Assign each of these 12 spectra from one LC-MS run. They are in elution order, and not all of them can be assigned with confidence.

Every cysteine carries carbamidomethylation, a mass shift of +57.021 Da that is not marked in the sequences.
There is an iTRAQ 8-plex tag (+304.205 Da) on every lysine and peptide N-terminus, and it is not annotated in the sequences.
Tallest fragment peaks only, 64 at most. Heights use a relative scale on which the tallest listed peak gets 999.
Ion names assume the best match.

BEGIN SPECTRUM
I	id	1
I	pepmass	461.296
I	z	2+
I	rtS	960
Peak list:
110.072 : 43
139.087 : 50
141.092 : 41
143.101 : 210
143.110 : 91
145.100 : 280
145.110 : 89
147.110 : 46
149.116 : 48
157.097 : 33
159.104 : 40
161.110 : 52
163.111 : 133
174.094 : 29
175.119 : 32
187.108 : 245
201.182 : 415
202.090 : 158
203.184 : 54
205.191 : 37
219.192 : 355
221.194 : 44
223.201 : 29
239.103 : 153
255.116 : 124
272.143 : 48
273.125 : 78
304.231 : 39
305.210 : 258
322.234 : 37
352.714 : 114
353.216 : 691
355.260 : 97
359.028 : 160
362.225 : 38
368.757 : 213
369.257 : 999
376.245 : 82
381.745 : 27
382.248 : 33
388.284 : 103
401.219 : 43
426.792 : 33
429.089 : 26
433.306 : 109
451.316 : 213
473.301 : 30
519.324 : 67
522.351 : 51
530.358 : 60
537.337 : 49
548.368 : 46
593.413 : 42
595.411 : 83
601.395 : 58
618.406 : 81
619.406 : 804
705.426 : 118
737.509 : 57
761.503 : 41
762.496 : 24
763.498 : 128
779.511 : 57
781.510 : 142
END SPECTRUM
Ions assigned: -
Suggested sequence: no reliable match

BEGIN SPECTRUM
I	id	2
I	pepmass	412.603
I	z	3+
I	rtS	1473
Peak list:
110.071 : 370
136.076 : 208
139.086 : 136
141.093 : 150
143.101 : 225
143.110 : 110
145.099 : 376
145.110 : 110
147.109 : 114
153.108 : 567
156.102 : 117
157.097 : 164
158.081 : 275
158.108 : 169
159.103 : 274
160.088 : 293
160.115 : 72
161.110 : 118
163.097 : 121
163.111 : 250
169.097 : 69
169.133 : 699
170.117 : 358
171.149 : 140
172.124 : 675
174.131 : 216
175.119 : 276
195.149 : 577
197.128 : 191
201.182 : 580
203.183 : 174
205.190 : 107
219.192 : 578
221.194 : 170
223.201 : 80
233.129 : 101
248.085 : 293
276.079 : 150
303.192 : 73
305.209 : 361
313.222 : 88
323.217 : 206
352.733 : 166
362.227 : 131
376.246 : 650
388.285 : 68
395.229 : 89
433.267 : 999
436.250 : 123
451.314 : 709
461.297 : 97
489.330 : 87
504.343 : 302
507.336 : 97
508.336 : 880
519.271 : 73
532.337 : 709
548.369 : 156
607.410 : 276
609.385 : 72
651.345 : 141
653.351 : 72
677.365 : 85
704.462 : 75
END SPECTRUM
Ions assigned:
m/z 305.209: cleaved tag
m/z 352.733: y4^2+
m/z 376.246: b1
m/z 433.267: b2
m/z 451.314: y1
m/z 504.343: a3
m/z 508.336: y2
m/z 532.337: b3
m/z 607.410: y3
m/z 704.462: y4
Suggested sequence: AGVPVGK
Confidence in the match: 90%
Mods: only the fixed ones; Calculated monoisotopic mass: 1234.7859 Da; From protein: vesicle-fusing ATPase (C7M84_015803, A0A3R7PBU3); Order not shown by the fragments: none

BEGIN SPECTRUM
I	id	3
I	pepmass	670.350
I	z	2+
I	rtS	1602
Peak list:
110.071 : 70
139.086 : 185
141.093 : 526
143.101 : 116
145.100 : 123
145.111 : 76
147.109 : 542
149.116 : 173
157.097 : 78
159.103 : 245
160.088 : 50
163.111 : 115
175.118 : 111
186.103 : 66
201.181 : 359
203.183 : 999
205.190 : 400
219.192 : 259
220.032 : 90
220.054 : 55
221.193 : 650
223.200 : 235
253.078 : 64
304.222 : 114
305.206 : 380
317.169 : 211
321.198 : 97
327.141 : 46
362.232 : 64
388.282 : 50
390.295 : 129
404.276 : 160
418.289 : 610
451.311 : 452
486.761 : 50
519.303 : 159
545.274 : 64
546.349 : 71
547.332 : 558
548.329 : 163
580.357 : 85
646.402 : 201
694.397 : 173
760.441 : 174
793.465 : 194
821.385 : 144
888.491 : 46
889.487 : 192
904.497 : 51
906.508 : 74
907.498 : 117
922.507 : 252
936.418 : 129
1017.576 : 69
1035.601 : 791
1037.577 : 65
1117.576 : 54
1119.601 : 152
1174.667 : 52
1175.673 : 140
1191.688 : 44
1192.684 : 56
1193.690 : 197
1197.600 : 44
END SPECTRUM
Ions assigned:
m/z 175.118: y1
m/z 404.276: b1
m/z 519.303: b2
m/z 545.274: y4
m/z 821.385: y6
m/z 936.418: y7
Suggested sequence: VDFEQNQR
Confidence in the match: 55%

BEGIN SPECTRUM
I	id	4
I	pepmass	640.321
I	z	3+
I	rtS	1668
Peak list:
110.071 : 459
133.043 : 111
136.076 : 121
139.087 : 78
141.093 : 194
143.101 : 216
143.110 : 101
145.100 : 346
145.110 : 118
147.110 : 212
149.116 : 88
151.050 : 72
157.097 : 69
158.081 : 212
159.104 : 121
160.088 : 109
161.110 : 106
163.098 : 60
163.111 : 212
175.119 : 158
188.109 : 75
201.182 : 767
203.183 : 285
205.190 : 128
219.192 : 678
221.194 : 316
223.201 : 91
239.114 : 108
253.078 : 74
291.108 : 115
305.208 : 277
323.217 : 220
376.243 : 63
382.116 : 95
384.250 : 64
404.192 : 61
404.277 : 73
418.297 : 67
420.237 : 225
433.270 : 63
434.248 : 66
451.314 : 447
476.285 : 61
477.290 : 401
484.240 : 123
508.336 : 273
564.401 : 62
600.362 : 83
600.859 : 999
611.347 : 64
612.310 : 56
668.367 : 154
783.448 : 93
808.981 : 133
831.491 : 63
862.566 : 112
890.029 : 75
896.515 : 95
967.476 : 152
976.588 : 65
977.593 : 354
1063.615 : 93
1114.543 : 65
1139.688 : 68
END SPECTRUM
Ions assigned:
m/z 110.071: imm(H)
m/z 133.043: imm(C(cam))
m/z 305.208: cleaved tag
m/z 451.314: y1
m/z 484.240: b5^2+
m/z 508.336: y2
m/z 668.367: y3
m/z 967.476: b5
m/z 1114.543: b6
Suggested sequence: REDFDFHCGK
Confidence in the match: 90%
Mods: only the fixed ones; Calculated monoisotopic mass: 1917.9617 Da; From protein: Putative aminopeptidase W07G4.4 (C7M84_016655, A0A3R7M2D5); Order not shown by the fragments: R1-D5

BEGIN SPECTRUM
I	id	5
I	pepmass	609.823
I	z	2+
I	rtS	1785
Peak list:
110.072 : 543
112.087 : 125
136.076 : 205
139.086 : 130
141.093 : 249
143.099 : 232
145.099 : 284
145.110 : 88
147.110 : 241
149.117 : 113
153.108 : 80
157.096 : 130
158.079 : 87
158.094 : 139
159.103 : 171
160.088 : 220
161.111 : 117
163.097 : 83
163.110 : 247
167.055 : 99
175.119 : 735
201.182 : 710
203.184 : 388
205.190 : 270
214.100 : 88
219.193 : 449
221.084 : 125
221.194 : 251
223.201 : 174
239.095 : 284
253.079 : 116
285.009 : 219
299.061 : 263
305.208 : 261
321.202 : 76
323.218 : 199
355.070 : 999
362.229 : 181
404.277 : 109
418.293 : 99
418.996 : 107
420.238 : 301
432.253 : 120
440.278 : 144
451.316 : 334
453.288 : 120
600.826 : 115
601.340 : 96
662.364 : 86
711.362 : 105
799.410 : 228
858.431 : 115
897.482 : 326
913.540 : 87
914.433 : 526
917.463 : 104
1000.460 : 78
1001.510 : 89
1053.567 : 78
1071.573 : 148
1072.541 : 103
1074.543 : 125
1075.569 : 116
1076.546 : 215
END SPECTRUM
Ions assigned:
m/z 112.087: imm(R-NH3)
m/z 136.076: imm(Y)
m/z 158.094: y1-NH3
m/z 175.119: y1
m/z 420.238: b1
m/z 600.826: parent-H2O^2+
m/z 711.362: b3
m/z 799.410: y6
m/z 858.431: b4
Suggested sequence: DYQFVSR
Confidence in the match: 25%

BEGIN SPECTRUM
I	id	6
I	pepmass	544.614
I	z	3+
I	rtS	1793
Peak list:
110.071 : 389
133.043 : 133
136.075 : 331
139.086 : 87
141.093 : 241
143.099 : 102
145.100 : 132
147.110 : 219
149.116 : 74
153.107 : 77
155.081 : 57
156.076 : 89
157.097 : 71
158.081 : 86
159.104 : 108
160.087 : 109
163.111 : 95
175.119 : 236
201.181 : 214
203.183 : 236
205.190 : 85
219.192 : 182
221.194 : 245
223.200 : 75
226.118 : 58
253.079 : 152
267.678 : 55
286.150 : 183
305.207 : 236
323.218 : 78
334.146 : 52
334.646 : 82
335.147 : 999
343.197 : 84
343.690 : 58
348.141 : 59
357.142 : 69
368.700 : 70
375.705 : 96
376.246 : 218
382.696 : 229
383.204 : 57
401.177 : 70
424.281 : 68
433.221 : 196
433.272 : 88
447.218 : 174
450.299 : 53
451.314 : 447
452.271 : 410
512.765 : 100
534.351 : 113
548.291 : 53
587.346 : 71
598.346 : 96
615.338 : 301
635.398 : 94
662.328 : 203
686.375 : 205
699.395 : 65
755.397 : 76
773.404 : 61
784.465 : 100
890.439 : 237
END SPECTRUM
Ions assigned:
m/z 133.043: imm(C(cam))
m/z 136.075: imm(Y)
m/z 424.281: a1
m/z 451.314: y1
m/z 534.351: y2-CH4SO
m/z 587.346: a2
m/z 598.346: y2
m/z 615.338: b2
m/z 635.398: y3-CH4SO
m/z 686.375: b3
m/z 699.395: y3
m/z 755.397: b4-H2O
m/z 773.404: b4
Suggested sequence: FYASCTM(ox)K
Confidence in the match: 99%
Mods: oxidation on M7; Calculated monoisotopic mass: 1630.8309 Da; From protein: C-type lectin (C7M84_000901, A0A3R7QW14); Order not shown by the fragments: F1-Y2

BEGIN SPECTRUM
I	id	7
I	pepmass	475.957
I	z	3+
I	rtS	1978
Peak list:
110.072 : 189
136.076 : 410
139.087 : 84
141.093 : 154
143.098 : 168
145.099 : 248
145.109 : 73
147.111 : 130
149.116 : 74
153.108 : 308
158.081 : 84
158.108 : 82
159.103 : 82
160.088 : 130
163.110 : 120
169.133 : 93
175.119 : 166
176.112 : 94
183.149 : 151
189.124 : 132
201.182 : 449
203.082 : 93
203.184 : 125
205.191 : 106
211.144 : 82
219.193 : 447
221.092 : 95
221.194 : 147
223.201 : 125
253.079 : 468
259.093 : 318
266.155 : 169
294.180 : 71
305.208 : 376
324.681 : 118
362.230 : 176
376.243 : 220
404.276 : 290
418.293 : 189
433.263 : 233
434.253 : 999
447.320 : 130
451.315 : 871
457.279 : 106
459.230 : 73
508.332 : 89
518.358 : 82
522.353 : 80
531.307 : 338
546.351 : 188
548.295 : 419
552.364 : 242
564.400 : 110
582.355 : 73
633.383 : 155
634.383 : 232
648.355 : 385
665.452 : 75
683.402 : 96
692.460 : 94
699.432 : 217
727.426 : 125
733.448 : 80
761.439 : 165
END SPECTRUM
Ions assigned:
m/z 294.180: int PPV
m/z 434.253: b1
m/z 451.315: y1
m/z 531.307: b2
m/z 552.364: y2
m/z 699.432: y3
m/z 727.426: b4
Suggested sequence: EPPVFTK
Confidence in the match: 75%

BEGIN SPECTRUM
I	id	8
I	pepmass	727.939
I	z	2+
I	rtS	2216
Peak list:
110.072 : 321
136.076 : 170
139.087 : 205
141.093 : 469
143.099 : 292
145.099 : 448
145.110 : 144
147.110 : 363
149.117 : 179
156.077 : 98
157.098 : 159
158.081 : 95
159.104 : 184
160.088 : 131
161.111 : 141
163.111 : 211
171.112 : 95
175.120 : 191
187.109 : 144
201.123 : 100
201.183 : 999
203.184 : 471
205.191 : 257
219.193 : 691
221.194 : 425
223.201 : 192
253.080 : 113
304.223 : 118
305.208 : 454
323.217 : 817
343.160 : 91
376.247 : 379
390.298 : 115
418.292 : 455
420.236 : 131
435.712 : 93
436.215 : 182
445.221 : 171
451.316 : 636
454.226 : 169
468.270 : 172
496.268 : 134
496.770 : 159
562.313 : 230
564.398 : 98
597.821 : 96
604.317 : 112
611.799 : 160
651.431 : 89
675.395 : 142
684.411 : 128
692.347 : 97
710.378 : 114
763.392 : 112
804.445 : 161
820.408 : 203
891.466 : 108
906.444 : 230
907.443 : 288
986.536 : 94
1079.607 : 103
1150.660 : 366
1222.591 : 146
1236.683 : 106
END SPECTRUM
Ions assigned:
m/z 390.298: a1
m/z 418.292: b1
m/z 451.316: y1
m/z 564.398: y2
m/z 651.431: y3
m/z 675.395: b3
m/z 804.445: b4
m/z 891.466: b5
m/z 986.536: b6-H2O
Suggested sequence: LQEESLK
Confidence in the match: 40%
Alternative assignments: DAALESLK (30%)
Another sequence also explains some of the peaks.

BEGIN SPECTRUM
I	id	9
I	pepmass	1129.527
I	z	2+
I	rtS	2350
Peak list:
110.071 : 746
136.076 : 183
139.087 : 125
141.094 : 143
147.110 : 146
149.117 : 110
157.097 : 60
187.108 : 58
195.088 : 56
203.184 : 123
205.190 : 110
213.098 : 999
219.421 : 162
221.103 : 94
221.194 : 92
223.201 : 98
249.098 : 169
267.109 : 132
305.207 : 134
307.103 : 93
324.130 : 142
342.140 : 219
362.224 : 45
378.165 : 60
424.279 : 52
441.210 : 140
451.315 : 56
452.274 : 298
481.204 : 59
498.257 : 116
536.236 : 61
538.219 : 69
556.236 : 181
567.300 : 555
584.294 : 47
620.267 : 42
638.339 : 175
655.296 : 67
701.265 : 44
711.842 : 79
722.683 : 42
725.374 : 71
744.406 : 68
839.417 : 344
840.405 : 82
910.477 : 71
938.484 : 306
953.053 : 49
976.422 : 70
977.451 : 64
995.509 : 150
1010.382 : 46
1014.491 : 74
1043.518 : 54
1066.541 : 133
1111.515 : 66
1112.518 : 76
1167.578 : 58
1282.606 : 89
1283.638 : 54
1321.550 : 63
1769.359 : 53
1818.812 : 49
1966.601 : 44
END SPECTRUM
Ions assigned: -
Suggested sequence: not identified

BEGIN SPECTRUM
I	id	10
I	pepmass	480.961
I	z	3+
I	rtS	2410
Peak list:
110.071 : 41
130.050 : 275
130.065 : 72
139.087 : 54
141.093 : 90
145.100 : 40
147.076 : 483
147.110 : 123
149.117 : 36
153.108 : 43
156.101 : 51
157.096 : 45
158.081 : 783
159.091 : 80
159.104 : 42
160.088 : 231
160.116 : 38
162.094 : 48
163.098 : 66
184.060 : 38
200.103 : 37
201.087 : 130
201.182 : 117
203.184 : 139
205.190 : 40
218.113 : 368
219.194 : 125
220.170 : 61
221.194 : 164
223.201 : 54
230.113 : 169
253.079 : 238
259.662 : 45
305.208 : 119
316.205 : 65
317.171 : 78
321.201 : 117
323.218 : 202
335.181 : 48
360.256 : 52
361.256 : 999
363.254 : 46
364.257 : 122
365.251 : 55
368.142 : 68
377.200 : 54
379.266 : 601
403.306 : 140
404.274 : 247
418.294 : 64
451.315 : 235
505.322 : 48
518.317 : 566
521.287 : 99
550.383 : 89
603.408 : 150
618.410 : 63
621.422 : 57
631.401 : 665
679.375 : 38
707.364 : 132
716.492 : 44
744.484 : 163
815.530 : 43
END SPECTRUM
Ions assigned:
m/z 159.091: imm(W)
m/z 451.315: y1
m/z 521.287: b2
m/z 550.383: y2
m/z 603.408: y3-H2O
m/z 621.422: y3
m/z 679.375: a3
m/z 707.364: b3
m/z 716.492: y4-H2O
Suggested sequence: SEWLAVK
Confidence in the match: 60%

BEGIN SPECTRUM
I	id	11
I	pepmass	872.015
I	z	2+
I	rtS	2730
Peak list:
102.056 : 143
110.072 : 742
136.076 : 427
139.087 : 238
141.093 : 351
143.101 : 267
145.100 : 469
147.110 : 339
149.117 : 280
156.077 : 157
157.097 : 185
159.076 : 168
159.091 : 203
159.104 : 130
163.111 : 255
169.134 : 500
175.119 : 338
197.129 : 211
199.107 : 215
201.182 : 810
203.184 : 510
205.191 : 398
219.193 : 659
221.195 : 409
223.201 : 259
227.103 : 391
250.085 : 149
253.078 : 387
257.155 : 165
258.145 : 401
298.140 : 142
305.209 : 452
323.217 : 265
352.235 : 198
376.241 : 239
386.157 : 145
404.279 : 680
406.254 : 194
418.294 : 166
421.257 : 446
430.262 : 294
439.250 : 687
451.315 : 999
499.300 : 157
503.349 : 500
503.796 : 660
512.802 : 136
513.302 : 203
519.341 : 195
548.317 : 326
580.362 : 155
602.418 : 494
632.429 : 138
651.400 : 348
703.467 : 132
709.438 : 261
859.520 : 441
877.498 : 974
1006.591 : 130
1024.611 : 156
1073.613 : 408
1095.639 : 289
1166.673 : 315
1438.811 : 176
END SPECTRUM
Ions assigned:
m/z 406.254: b1
m/z 451.315: y1
m/z 519.341: b2
m/z 632.429: b3
Suggested sequence: TLLTVDDMVK
Confidence in the match: 55%
Alternative assignments: VVVFGSHTARPLR (5%)
Another sequence also explains some of the peaks.

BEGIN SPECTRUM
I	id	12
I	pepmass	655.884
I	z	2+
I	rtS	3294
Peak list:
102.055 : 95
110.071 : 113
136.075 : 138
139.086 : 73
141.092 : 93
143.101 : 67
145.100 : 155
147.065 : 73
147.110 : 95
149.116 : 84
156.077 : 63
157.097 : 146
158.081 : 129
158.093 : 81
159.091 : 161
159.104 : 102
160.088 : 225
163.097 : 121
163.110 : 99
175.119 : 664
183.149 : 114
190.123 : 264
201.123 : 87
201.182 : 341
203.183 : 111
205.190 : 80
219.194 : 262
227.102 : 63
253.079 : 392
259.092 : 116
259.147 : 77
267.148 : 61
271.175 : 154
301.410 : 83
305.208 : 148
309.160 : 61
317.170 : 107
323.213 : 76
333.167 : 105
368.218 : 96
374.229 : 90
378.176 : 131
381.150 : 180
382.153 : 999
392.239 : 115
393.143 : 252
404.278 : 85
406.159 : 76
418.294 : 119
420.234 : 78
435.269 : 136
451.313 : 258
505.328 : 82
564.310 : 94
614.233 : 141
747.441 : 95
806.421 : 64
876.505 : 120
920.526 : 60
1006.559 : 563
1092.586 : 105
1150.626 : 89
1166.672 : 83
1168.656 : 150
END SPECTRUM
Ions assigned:
m/z 102.055: imm(E)
m/z 158.093: y1-NH3
m/z 175.119: y1
m/z 271.175: y2-NH3
m/z 305.208: cleaved tag
m/z 392.239: b1
m/z 435.269: y3
m/z 505.328: b2
m/z 564.310: y4
m/z 747.441: b4
m/z 806.421: y6
m/z 876.505: b5
Suggested sequence: SLLEEFLR
Confidence in the match: 55%

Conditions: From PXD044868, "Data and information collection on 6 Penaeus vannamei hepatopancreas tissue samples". The sample derives from Penaeus vannamei. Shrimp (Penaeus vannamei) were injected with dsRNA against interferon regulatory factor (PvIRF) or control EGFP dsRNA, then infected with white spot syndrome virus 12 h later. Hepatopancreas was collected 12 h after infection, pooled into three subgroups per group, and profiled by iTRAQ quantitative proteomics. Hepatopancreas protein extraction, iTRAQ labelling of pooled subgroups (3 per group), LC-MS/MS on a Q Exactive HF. Experimental condition: material: hepatopancreas; treatment: white spot syndrome virus infection; time: 12 h post infection. Proteins were cut into peptides with trypsin. Source instrument: Q Exactive HF.